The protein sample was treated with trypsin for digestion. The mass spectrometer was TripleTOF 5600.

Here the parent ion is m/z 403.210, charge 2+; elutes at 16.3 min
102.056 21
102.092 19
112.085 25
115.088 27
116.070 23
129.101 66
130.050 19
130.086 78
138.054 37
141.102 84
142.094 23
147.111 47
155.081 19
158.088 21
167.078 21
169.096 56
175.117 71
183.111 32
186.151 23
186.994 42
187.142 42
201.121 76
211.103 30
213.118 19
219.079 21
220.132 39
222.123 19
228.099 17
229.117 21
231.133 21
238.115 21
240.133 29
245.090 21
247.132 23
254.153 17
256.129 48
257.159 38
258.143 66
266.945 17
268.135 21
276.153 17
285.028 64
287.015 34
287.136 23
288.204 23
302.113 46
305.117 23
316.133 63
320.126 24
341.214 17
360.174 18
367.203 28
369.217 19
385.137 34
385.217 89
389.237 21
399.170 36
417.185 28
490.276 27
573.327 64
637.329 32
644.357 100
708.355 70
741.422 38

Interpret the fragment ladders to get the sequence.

The precursor ion (m/z 403.210, charge 2+) has a neutral mass of 804.405 Da.

For the y series, read from the C-terminus and start from water plus a proton (19.018):
y1 147.111: +128.093 = K
y2 276.153: +129.042 = E
y3 389.237: +113.084 = L/I
y4 490.276: +101.039 = T
y5 637.329: +147.053 = M(+15.99)
y6 708.355: +71.026 = A
From the end of the y ladder to the whole peptide (MH+): 97.06 = P

The b series goes from the N-terminus, and its starting value is a proton (1.007):
b2 169.096: +168.089 = maybe A + P; order not shown
b3 316.133: +147.037 = M(+15.99)
b4 417.185: +101.052 = T
Last b ion to MH+ minus water: 370.22 = an open gap

We match the spectrum to PAM[+15.9949]TIEK, calculated mass 804.405 Da. The mass differences alone cannot distinguish L from I.

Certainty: 99%
Explained peaks: 129.101 (y1-18); 130.086 (y1-17); 141.102 (a2); 147.111 (y1); 169.096 (b2); 258.143 (y2-18); 276.153 (y2); 302.113 (internal AM[+15.9949]T-18); 316.133 (b3); 320.126 (internal AM[+15.9949]T); 389.237 (y3); 399.170 (b4-18); 417.185 (b4); 490.276 (y4); 637.329 (y5); 644.357 (y6-64); 708.355 (y6)